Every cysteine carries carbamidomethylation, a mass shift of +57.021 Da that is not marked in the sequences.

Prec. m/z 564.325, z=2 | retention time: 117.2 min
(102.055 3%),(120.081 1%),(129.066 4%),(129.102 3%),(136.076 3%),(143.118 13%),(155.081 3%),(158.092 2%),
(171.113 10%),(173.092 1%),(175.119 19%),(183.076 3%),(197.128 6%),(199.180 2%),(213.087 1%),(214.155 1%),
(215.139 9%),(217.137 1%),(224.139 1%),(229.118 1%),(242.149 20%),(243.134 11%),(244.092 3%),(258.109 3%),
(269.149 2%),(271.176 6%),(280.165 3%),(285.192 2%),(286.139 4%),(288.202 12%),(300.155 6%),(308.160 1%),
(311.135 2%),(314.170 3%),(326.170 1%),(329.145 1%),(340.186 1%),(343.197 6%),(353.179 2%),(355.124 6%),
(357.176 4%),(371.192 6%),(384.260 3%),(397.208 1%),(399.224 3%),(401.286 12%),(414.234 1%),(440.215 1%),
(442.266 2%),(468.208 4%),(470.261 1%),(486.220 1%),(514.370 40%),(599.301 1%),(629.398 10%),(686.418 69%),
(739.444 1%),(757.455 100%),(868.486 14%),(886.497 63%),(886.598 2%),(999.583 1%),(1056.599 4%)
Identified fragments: 175.119 y1 +R | 288.202 y2 +I | 401.286 y3 +I | 514.370 y4 +L | 629.398 y5 +D | 686.418 y6 +G | 757.455 y7 +A | 886.497 y8 +E | 999.583 y9 +I | 1056.599 y10 +G | 129.066 b2 +AG | 242.149 b3 +I | 371.192 b4 +E | 158.092 y1-NH3 | 271.176 y2-NH3 | 384.260 y3-NH3 | 739.444 y7-H2O | 868.486 y8-H2O | 224.139 b3-H2O | 353.179 b4-H2O | 214.155 a3 | 343.197 a4 | 143.118 internal GI-CO | 171.113 internal GI | 215.139 internal IE-CO | 229.118 internal DL | 243.134 internal IE | 244.092 internal AGD | 258.109 internal EAG | 286.139 internal GDL | 300.155 internal GIE | 314.170 internal IEA | 357.176 internal AGDL | 399.224 internal GDLI | 102.055 immonium E
Likeliest peptide: AGIEAGDLIIR
Reliability: 50%
Also possible: AGLEAGDLIIR, 50%
Leucine and isoleucine cannot be told apart here.

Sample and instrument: Protein digestion was performed with trypsin.